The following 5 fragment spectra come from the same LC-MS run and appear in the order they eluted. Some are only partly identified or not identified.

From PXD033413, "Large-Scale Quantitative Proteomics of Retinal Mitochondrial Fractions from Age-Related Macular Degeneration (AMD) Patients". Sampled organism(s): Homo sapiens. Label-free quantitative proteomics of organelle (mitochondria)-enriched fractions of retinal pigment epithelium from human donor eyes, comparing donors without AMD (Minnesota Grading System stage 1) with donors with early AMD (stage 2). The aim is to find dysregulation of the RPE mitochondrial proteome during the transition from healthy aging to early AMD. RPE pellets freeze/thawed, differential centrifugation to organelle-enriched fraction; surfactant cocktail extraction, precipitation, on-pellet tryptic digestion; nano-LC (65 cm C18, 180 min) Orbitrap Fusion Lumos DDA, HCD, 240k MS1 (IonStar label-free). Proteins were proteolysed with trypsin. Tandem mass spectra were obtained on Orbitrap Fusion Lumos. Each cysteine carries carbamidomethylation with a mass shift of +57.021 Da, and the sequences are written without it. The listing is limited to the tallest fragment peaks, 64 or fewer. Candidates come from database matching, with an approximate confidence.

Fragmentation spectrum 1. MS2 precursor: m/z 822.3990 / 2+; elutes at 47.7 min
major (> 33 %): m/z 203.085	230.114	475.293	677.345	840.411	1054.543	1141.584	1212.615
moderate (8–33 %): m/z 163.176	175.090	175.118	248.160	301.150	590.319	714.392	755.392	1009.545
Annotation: {"y2": 248.160, "y4": 475.293, "y5": 590.319, "y6": 677.345, "y7": 840.411, "y9": 1054.543, "y10": 1141.584, "y11": 1212.615, "b2": 203.085, "a2": 175.090, "int(TQ)": 230.114, "int(ATQ)": 301.150}
Top candidate: MATQASTLYSN(+0.98)NITK (moderate, 75%); alternatively MATQASTLYSNN(+0.98)ITK (very low, 20%)
Too few site-determining ions to place the modification firmly.

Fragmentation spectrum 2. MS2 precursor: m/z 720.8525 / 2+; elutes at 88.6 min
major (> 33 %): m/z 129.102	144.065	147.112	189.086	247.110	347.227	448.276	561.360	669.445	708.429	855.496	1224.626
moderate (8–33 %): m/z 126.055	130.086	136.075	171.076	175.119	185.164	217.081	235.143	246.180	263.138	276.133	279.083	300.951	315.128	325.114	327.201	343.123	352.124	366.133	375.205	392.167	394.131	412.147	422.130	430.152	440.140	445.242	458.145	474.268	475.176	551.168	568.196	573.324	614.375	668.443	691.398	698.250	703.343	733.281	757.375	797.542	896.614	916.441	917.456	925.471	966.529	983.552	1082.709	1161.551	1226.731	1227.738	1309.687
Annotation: {"y1": 147.112, "y2": 246.180, "y3": 347.227, "y4": 448.276, "y5": 561.360, "y6": 708.429, "y7": 855.496, "y8": 983.552, "y11": 1224.626, "b2": 217.081, "b5": 458.145, "b7": 733.281, "y1-H2O": 129.102, "y1-NH3": 130.086, "y6-NH3": 691.398, "y8-NH3": 966.529, "b5-H2O": 440.140, "b6-H2O": 568.196, "a2": 189.086, "a5": 430.152, "int(QF)": 276.133, "int(TN(-17.03)GS)": 343.123}
Top candidate: DTN(-17.03)GSQFFITTVK (moderate, 70%); alternatively something else (very low, 30%)

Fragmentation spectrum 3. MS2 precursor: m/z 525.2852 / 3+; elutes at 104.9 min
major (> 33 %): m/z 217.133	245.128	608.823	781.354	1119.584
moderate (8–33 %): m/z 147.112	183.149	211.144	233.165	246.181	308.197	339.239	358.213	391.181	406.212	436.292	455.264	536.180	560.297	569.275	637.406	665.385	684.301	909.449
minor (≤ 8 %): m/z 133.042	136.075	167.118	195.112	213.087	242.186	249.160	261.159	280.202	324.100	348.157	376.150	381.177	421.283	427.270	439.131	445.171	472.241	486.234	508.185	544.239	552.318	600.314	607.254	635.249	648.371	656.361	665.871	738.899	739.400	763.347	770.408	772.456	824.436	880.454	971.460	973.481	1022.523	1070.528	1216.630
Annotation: {"y1": 147.112, "y2": 246.181, "y3": 406.212, "y4": 569.275, "y5": 684.301, "y6": 781.354, "y6^2": 391.181, "y7": 909.449, "y9": 1119.584, "y9^2": 560.297, "y10": 1216.630, "y10^2": 608.823, "y12^2": 738.899, "b2": 245.128, "b3": 358.213, "b4": 455.264, "b5": 552.318, "y6-H2O": 763.347, "y10-NH3^2": 600.314, "y11-H2O^2": 656.361, "a2": 217.133, "a4": 427.270, "int(PP-CO)": 167.118, "int(LP-CO)": 183.149, "int(PP)": 195.112, "int(LP)": 211.144, "int(PD)": 213.087, "int(FL-CO)": 233.165, "int(LK)": 242.186, "int(FL)": 261.159, "int(LPP)": 308.197, "int(YC)": 324.100, "int(PLK)": 339.239, "int(PDY)": 376.150, "int(LPPL)": 421.283, "int(PPLK)": 436.292, "int(DYC)": 439.131, "int(PDYC)": 536.180, "int(PDYCV)": 635.249, "int(PPLKPD)": 648.371, "immonium C(cam)": 133.042, "immonium Y": 136.075, "y12^2 13C": 739.400}
Top candidate: PFLPPLKPDYCVK (very high, 99%)

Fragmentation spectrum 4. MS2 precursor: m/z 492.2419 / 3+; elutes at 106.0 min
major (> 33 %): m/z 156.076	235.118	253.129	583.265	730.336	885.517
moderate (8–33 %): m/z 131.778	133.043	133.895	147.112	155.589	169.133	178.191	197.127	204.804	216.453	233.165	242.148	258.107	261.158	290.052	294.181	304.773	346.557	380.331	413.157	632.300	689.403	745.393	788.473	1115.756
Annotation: {"y1": 156.076, "y2": 253.129, "y3": 413.157, "y5": 583.265, "y6": 730.336, "b2": 261.158, "b5": 632.300, "b6": 745.393, "y2-H2O": 235.118, "a2": 233.165, "int(IQ)": 242.148, "int(QE)": 258.107, "immonium C(cam)": 133.043}
Top candidate: FIQENIFGICPH (very high, 99%)

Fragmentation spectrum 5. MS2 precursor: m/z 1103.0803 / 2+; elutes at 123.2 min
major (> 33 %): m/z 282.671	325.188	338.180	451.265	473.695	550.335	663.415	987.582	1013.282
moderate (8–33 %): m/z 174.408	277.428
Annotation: {"b3": 338.180, "b4": 451.265, "b5": 550.335, "b6": 663.415, "b9": 987.582, "int(PVQ)": 325.188}
Top candidate: ISHLVLPVQPVSSIEEQGCL (high, 90%)